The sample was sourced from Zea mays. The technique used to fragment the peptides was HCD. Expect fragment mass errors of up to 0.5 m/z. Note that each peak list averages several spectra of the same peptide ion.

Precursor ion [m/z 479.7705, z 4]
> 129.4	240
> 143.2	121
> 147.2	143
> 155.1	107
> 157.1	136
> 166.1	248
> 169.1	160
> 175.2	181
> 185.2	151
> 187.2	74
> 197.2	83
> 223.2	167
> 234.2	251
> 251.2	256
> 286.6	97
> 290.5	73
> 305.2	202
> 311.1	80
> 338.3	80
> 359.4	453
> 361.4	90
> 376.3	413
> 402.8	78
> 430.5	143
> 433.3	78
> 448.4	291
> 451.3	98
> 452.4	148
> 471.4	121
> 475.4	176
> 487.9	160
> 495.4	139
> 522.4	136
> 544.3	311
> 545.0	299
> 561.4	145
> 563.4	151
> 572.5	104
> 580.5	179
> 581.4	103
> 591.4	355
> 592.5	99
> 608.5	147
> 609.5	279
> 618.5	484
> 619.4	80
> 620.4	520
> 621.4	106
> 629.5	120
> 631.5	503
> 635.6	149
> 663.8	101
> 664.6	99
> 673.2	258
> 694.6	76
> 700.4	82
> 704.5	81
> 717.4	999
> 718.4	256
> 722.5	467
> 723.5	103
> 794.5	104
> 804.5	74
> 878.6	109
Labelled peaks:
y1 +K: 147.2
y2 +S: 234.2
y3 +A: 305.2
y4 +A: 376.3
y5 +V: 475.4
y6 +P: 572.5
y7 +G: 629.5
b2 +LA: 185.2
b6: 609.5
b7 +L: 722.5
b8^2 +H: 430.5
b10^2 +LD: 544.3
b13^2 +VTG: 673.2
b7-H2O: 704.5
b12-H2O^2: 635.6
a7: 694.6
b7 iso1: 723.5
Putative peptide: LAVSHTLHLDVTGPVAASK
Chance of being right: 0.99
Modified residues: none
Molecular formula: C85H142N24O26
Monoisotopic mass: 1915.0527 Da
Matched intensity: 28%
Bond coverage: 12 of 18